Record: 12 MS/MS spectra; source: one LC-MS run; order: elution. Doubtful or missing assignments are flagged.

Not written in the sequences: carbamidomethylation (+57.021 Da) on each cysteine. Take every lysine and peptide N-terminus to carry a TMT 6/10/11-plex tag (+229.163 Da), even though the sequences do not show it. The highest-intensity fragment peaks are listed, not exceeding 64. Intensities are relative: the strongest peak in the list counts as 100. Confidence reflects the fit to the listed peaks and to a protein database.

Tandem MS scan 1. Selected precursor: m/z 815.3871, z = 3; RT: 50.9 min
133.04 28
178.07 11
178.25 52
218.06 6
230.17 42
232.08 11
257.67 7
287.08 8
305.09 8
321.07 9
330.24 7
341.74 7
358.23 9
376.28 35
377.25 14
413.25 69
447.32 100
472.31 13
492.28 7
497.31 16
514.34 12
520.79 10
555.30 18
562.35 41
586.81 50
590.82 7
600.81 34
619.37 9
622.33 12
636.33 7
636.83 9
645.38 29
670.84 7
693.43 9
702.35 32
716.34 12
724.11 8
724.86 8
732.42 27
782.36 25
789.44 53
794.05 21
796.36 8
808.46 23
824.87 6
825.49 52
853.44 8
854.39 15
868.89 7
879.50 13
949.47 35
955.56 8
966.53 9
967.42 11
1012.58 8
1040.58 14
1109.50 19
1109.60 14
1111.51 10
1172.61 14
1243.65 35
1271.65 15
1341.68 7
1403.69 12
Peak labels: 376.28 is y1 +K, 447.32 is y2 +A, 562.35 is y3 +D, 853.44 is y6 +GSM(ox), 358.23 is b1 +Q, 514.34 is b2 +R, 257.67 is b2^2, 825.49 is b5 +PVD, 413.25 is b5^2, 492.28 is b7^2 +AS, 1040.58 is b8 +G, 520.79 is b8^2, 600.81 is b9^2 +C, 1271.65 is b10 +A, 636.33 is b10^2, 716.34 is b11^2 +C, 796.36 is b12^2 +C, 824.87 is b13^2 +G, 645.38 is y4-CH4SO, 732.42 is y5-CH4SO, 789.44 is y6-CH4SO, 949.47 is y7-CH4SO, 1109.50 is y8-CH4SO, 497.31 is b2-NH3, 693.43 is b4-NH3, 808.46 is b5-NH3, 879.50 is b6-NH3, 966.53 is b7-NH3, 330.24 is a1, 1012.58 is a8, 1243.65 is a10, 794.05 is prec-CH4SO^3, 218.06 is int(GC), 232.08 is int(CA), 287.08 is int(SGC-H2O), 305.09 is int(SGC), 321.07 is int(CC), 133.04 is immonium C(cam), 230.17 is intact tag, 636.83 is b10^2 M+1
Sequence: QRPVDASGCACCGSM(ox)DAK
Confidence: very strong, 99%
Modifications: oxidation on M15 | Formula: C90[13C]8H164N28[15N]2O34S4 | Calculated monoisotopic mass: 2443.1118 Da | Precursor error: +11.3 ppm | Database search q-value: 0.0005 | Source protein: Putative formate dehydrogenase formation protein FdhE (Dhaf_4268, B8FUK3) | Taxon: Desulfitobacterium hafniense | Specificity: one end was not made by the enzyme

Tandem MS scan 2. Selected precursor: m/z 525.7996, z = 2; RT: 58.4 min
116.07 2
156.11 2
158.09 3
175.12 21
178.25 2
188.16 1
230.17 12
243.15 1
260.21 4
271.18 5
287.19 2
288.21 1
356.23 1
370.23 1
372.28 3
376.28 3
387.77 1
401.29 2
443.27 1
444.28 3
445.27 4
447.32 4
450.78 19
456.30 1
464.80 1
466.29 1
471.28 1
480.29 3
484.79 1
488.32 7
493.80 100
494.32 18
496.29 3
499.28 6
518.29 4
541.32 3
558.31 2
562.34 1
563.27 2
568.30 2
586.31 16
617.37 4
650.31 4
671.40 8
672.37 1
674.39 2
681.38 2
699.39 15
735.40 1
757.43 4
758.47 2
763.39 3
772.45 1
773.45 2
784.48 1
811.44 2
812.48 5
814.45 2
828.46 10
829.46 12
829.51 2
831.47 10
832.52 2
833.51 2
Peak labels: 175.12 is y1 +R, 288.21 is y2 +I, 401.29 is y3 +L, 488.32 is y4 +S, 617.37 is y5 +E, 287.19 is b1 +G, 563.27 is b3 +M(ox)E, 650.31 is b4 +S, 763.39 is b5 +L, 158.09 is y1-NH3, 271.18 is y2-NH3, 370.23 is b2-CH4SO, 499.28 is b3-CH4SO, 586.31 is b4-CH4SO, 699.39 is b5-CH4SO, 812.48 is b6-CH4SO, 735.40 is a5, 493.80 is prec-CH4SO^2, 230.17 is intact tag
Sequence: GM(ox)ESLIR
Confidence: weak, 45%
Close rivals: GM(ox)ESIIR [weak, 45%]
The I/L forms fit the peaks equally well.

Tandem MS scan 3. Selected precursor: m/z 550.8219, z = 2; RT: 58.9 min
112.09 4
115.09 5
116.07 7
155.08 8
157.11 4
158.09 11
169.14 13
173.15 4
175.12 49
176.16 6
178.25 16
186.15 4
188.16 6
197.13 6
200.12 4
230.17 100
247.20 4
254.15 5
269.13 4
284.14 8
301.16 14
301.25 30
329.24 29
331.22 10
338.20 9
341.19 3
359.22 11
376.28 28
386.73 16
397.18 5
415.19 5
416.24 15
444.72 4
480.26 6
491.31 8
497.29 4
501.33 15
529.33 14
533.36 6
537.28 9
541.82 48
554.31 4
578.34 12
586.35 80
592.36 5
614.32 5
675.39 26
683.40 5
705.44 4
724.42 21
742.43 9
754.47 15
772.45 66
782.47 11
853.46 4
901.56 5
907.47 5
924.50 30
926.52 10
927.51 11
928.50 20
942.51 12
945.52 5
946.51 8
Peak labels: no assignments
Sequence: unassigned

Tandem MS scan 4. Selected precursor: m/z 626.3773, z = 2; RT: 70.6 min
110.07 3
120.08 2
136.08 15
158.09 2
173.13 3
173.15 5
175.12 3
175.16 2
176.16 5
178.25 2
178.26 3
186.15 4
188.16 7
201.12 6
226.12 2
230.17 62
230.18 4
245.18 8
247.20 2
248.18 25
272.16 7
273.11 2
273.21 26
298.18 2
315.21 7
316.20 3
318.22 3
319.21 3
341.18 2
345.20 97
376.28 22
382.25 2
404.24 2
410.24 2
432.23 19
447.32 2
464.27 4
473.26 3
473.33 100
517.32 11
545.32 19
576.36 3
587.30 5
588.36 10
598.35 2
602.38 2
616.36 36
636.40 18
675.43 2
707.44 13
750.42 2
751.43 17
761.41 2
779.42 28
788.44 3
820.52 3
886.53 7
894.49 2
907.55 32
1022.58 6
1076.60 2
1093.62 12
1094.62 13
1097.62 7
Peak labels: 376.28 is y1 +K, 473.33 is y2 +P, 636.40 is y3 +Y, 707.44 is y4 +A, 820.52 is y5 +I, 907.55 is y6 +S, 345.20 is b1 +N(deam), 432.23 is b2 +S, 545.32 is b3 +I, 616.36 is b4 +A, 779.42 is b5 +Y, 598.35 is b4-H2O, 761.41 is b5-H2O, 404.24 is a2, 517.32 is a3, 588.36 is a4, 751.43 is a5, 173.13 is int(SI-CO), 201.12 is int(SI), 272.16 is int(SIA), 136.08 is immonium Y, 230.17 is intact tag
Sequence: N(deam)SIAYPK
Confidence: very strong, 99%
Modifications: deamidation on N1 | Formula: C52[13C]8H96N10[15N]2O16 | Calculated monoisotopic mass: 1250.7276 Da | Precursor error: +9.9 ppm | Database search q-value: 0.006 | Source protein: Transketolase central region (Dhaf_4744, B8FYY7) | Taxon: Desulfitobacterium hafniense

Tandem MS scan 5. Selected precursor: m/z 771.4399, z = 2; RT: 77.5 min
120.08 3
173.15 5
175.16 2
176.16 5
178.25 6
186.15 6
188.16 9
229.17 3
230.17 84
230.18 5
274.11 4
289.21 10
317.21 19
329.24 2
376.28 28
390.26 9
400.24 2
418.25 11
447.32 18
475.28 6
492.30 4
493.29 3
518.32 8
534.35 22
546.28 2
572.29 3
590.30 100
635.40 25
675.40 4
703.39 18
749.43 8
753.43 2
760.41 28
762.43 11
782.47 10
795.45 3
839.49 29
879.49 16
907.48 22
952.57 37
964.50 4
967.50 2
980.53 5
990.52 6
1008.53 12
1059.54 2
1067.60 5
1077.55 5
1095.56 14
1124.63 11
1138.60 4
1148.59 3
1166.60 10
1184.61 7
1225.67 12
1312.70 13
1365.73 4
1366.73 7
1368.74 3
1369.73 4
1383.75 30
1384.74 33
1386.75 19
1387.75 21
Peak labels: 376.28 is y1 +K, 447.32 is y2 +A, 534.35 is y3 +S, 635.40 is y4 +T, 782.47 is y5 +F, 839.49 is y6 +G, 952.57 is y7 +L, 1067.60 is y8 +D, 1124.63 is y9 +G, 1225.67 is y10 +T, 317.21 is b1 +S, 418.25 is b2 +T, 475.28 is b3 +G, 590.30 is b4 +D, 703.39 is b5 +L, 760.41 is b6 +G, 907.48 is b7 +F, 1008.53 is b8 +T, 1095.56 is b9 +S, 1166.60 is b10 +A, 400.24 is b2-H2O, 572.29 is b4-H2O, 990.52 is b8-H2O, 1077.55 is b9-H2O, 1148.59 is b10-H2O, 289.21 is a1, 390.26 is a2, 675.40 is a5, 879.49 is a7, 980.53 is a8, 1138.60 is a10, 762.43 is prec-H2O^2, 274.11 is int(TGD), 120.08 is immonium F, 230.17 is intact tag
Sequence: STGDLGFTSAK
Confidence: very strong, 99%
Modifications: only the fixed ones | Formula: C62[13C]8H114N14[15N]2O22 | Calculated monoisotopic mass: 1540.8503 Da | Precursor error: +9.7 ppm | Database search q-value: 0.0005 | Source protein: Serine--tRNA ligase (serS, B8FXX3) | Taxon: Desulfitobacterium hafniense | Specificity: one end was not made by the enzyme

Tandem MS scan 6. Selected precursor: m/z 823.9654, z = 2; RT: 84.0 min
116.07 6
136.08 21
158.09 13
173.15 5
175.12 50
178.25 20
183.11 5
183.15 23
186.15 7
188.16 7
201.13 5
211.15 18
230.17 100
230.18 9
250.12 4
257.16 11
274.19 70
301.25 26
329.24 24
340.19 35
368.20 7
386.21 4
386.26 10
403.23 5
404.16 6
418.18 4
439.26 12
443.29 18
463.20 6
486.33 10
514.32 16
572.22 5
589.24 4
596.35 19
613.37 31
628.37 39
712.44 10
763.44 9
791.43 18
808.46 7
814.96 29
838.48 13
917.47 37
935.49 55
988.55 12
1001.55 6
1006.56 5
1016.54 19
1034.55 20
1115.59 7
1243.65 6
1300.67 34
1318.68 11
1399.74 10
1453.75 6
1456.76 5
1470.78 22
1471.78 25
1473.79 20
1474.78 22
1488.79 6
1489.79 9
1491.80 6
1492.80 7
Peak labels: no assignments
Sequence: none found

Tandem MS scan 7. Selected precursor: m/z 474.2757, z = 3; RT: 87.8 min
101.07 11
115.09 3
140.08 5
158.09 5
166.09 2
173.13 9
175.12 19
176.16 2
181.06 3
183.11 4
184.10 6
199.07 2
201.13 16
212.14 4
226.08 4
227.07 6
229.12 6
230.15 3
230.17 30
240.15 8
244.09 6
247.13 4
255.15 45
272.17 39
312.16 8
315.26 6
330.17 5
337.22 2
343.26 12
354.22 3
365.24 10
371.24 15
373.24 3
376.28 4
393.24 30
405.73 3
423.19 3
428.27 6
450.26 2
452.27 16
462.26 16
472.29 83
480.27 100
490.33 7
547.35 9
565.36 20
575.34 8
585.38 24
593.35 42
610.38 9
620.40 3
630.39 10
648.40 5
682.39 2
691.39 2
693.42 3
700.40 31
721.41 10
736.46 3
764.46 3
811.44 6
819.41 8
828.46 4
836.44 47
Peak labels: 175.12 is y1 +R, 272.17 is y2 +P, 371.24 is y3 +V, 472.29 is y4 +T, 585.38 is y5 +I, 700.40 is y6 +D, 828.46 is y7 +Q, 393.24 is b1 +Y, 480.27 is b2 +S, 593.35 is b3 +I, 721.41 is b4 +Q, 836.44 is b5 +D, 158.09 is y1-NH3, 255.15 is y2-NH3, 354.22 is y3-NH3, 682.39 is y6-H2O, 811.44 is y7-NH3, 405.73 is y7-H2O^2, 462.26 is b2-H2O, 575.34 is b3-H2O, 819.41 is b5-NH3, 365.24 is a1, 452.27 is a2, 565.36 is a3, 693.42 is a4, 173.13 is int(SI-CO), 183.11 is int(SI-H2O), 201.13 is int(SI), 229.12 is int(DI), 244.09 is int(QD), 312.16 is int(DIT-H2O), 330.17 is int(DIT), 101.07 is immonium Q, 230.17 is intact tag
Sequence: YSIQDITVPR
Confidence: very strong, 99%
Modifications: only the fixed ones | Formula: C61[13C]4H106N15[15N]O19 | Calculated monoisotopic mass: 1419.7925 Da | Precursor error: +9.0 ppm | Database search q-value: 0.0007 | Source protein: D-lactate dehydrogenase (Cytochrome) (Dhaf_4382, B8FVI5) | Taxon: Desulfitobacterium hafniense | Specificity: one end was not made by the enzyme

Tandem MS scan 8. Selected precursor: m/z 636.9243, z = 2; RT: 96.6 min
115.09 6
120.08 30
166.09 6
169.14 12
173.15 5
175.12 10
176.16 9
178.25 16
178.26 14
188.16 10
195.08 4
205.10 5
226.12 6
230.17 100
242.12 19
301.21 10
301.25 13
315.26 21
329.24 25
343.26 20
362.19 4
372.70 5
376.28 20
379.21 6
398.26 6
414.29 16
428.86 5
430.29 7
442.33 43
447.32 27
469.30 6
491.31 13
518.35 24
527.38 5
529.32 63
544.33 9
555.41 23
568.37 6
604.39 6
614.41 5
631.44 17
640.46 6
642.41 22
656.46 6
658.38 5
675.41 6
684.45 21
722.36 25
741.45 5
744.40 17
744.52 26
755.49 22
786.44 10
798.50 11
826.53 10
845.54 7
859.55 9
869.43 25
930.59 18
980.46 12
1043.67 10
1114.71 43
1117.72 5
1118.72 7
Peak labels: 376.28 is y1 +K, 447.32 is y2 +A, 518.35 is y3 +A, 631.44 is y4 +I, 744.52 is y5 +L, 859.55 is y6 +D, 301.21 is b1 +A, 414.29 is b2 +L, 529.32 is b3 +D, 642.41 is b4 +L, 755.49 is b5 +I, 826.53 is b6 +A, 430.29 is y2-NH3, 614.41 is y4-NH3, 230.17 is intact tag
Sequence: ALDLIAAK
Confidence: very strong, 99%
Modifications: only the fixed ones | Formula: C53[13C]8H107N11[15N]2O15 | Calculated monoisotopic mass: 1271.8219 Da | Precursor error: +9.6 ppm | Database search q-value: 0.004 | Source protein: Formate dehydrogenase, alpha subunit (Dhaf_1398, B8FNS9) | Taxon: Desulfitobacterium hafniense | Specificity: one end was not made by the enzyme

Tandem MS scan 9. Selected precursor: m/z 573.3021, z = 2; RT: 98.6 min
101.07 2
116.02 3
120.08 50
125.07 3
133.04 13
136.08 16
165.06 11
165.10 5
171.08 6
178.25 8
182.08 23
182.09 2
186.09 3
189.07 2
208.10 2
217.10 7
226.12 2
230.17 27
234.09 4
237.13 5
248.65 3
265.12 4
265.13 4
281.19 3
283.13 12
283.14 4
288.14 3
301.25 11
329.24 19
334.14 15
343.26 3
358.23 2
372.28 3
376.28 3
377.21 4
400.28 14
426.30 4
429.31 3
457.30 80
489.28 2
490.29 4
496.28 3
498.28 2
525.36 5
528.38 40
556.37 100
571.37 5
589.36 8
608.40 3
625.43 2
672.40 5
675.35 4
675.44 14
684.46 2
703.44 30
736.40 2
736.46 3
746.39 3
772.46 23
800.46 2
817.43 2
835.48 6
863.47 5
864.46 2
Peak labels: 182.08 is y1 +Y, 283.13 is y2 +T, 329.24 is b1 +V, 400.28 is b2 +A, 457.30 is b3 +G, 556.37 is b4 +V, 703.44 is b5 +F, 863.47 is b6 +C, 265.12 is y2-H2O, 301.25 is a1, 372.28 is a2, 429.31 is a3, 528.38 is a4, 675.44 is a5, 835.48 is a6, 120.08 is immonium F, 133.04 is immonium C(cam), 136.08 is immonium Y, 230.17 is intact tag
Sequence: VAGVFCTY
Confidence: very strong, 99%
Modifications: only the fixed ones | Formula: C50[13C]4H81N10[15N]O14S | Calculated monoisotopic mass: 1144.5790 Da | Precursor error: +9.3 ppm | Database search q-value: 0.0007 | Source protein: 2-hydroxyglutaryl-CoA dehydratase D-component (Dhaf_3912, B8FSD9) | Taxon: Desulfitobacterium hafniense | Specificity: one end was not made by the enzyme

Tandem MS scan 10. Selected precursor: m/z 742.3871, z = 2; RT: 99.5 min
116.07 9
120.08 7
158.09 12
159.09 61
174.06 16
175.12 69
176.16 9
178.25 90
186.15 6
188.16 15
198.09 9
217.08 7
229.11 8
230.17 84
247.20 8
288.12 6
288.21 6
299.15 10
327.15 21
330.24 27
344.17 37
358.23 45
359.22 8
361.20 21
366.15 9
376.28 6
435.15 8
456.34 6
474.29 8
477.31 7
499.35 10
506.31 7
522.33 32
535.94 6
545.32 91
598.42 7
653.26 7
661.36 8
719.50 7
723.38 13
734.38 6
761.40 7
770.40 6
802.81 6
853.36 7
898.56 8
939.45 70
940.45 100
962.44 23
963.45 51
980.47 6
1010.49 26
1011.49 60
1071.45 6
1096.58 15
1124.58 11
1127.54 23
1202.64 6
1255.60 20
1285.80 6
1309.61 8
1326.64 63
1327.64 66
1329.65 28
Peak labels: 175.12 is y1 +R, 361.20 is y2 +W, 474.29 is y3 +I, 545.32 is y4 +A, 761.40 is y6 +TD, 358.23 is b1 +Q, 723.38 is b3 +FW(diox), 939.45 is b5 +TD, 1010.49 is b6 +A, 158.09 is y1-NH3, 344.17 is y2-NH3, 962.44 is y7-NH3, 330.24 is a1, 477.31 is a2, 288.12 is int(TDA), 435.15 is int(W(diox)TD), 120.08 is immonium F, 159.09 is immonium W, 230.17 is intact tag
Sequence: QFW(diox)TDAIWR
Confidence: strong, 90%
Modifications: dioxidation on W3 | Formula: C67[13C]4H99N16[15N]O18 | Calculated monoisotopic mass: 1482.7459 Da | Precursor error: +9.3 ppm | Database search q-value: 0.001 | Source protein: Iron-sulfur cluster carrier protein (Dhaf_1985, B8FRB0) | Taxon: Desulfitobacterium hafniense

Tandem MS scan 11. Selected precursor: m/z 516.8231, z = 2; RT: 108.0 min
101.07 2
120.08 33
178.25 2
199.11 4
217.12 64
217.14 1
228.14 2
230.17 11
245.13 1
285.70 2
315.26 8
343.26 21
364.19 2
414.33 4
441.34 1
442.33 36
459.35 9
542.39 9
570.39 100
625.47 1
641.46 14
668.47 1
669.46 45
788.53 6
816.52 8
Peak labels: 217.12 is y2 +PT, 364.19 is y3 +F, 343.26 is b1 +L, 442.33 is b2 +V, 570.39 is b3 +Q, 669.46 is b4 +V, 816.52 is b5 +F, 199.11 is y2-H2O, 315.26 is a1, 414.33 is a2, 542.39 is a3, 641.46 is a4, 788.53 is a5, 217.14 is int(FP-CO), 228.14 is int(VQ), 245.13 is int(FP), 101.07 is immonium Q, 120.08 is immonium F, 230.17 is intact tag
Sequence: LVQVFPT
Confidence: strong, 95%
Modifications: only the fixed ones | Formula: C47[13C]4H82N9[15N]O12 | Calculated monoisotopic mass: 1031.6218 Da | Precursor error: +9.5 ppm | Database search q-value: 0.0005 | Source protein: Extracellular ligand-binding receptor (Dhaf_4926, B8G0I4) | Taxon: Desulfitobacterium hafniense | Specificity: one end was not made by the enzyme

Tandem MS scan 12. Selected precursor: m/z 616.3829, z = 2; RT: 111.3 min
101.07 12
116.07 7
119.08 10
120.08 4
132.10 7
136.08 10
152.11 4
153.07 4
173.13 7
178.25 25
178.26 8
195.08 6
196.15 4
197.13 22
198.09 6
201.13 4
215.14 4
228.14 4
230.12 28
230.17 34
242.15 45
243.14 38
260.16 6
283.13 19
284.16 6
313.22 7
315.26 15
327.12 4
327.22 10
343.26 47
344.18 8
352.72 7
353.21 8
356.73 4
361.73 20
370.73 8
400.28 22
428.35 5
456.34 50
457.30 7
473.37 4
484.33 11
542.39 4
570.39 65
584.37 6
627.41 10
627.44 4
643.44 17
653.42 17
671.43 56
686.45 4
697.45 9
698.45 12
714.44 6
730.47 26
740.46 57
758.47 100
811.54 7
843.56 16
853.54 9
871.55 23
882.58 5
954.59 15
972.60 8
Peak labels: 132.10 is y1 +L, 260.16 is y2 +Q, 343.26 is b1 +L, 456.34 is b2 +I, 570.39 is b3 +N, 671.43 is b4 +T, 758.47 is b5 +S, 871.55 is b6 +L, 972.60 is b7 +T, 242.15 is y2-H2O, 243.14 is y2-NH3, 344.18 is y3-NH3, 653.42 is b4-H2O, 740.46 is b5-H2O, 853.54 is b6-H2O, 954.59 is b7-H2O, 315.26 is a1, 428.35 is a2, 542.39 is a3, 643.44 is a4, 730.47 is a5, 843.56 is a6, 173.13 is int(SL-CO), 197.13 is int(LT-H2O), 201.13 is int(SL), 215.14 is int(LT), 228.14 is int(IN), 230.12 is int(TQ), 101.07 is immonium Q, 230.17 is intact tag
Sequence: LINTSLTQL
Confidence: very strong, 99%
Modifications: only the fixed ones | Formula: C52[13C]4H99N12[15N]O17 | Calculated monoisotopic mass: 1230.7386 Da | Precursor error: +10.2 ppm | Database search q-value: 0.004 | Source protein: Trk system potassium uptake protein TrkA (Dhaf_2907, B8FYK7) | Taxon: Desulfitobacterium hafniense | Specificity: one end was not made by the enzyme

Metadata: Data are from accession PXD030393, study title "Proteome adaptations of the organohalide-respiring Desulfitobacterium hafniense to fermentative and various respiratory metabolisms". The sample derives from Desulfitobacterium hafniense DCB-2. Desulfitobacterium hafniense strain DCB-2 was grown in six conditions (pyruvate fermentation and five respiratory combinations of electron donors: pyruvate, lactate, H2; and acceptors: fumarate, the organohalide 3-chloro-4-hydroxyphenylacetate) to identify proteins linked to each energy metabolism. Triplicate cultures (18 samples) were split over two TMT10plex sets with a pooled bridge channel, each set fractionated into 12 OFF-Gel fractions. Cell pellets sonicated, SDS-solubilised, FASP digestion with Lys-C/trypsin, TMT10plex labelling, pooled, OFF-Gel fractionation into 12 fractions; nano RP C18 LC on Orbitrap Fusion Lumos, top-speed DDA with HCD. Recorded for this sample: strain: DCB-2; material: cells; extract: OFF-Gel peptide fraction; fraction: 06. Cleaved with trypsin. The fragmentation method was HCD, and the measurements were made on Orbitrap Fusion Lumos.